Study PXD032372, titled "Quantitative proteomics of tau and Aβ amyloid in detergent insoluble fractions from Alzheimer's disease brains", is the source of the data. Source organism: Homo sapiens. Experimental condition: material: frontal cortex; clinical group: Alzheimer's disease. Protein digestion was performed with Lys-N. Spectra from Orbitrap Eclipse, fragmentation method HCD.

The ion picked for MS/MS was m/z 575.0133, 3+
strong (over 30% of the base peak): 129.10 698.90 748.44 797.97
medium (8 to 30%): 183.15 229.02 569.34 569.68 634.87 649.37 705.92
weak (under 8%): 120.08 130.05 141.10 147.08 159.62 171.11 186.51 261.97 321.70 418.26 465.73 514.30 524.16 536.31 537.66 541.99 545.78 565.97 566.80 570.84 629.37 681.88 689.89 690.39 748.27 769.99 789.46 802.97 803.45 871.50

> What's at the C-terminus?
Valine (V)

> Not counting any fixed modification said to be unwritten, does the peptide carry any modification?
No, none.

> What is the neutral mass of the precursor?
(m/z − 1.00728) × 3 = 1722.018 Da.

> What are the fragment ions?
629.37 y6
871.50 y8
514.30 y9++
570.84 y10++
634.87 y11++
698.90 y12++
748.44 y13++
797.97 y14++
689.89 y12-H2O++
690.39 y12-NH3++
789.46 y14-NH3++
418.26 b7-NH3++
569.34 prec-NH3+++
171.11 internal-GL
569.68 prec-NH3+++ isotope

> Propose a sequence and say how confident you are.
KVVQQLRLEAGLNRV
Confidence: firm
Close rivals: none found

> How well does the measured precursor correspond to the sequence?
Computed m/z 575.0161, giving -4.8 ppm error.

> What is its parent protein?
Guanine nucleotide-binding protein G(I)/G(S)/G(O) subunit gamma-5 (GNG5, P63218), residues 12 to 26.

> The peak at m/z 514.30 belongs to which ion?
At m/z 514.30: y9++, corresponding to the last 9 residues (RLEAGLNRV), charge 2+.

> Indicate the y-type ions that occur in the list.
y6, y8, y9, y10, y11, y12, y13 and y14.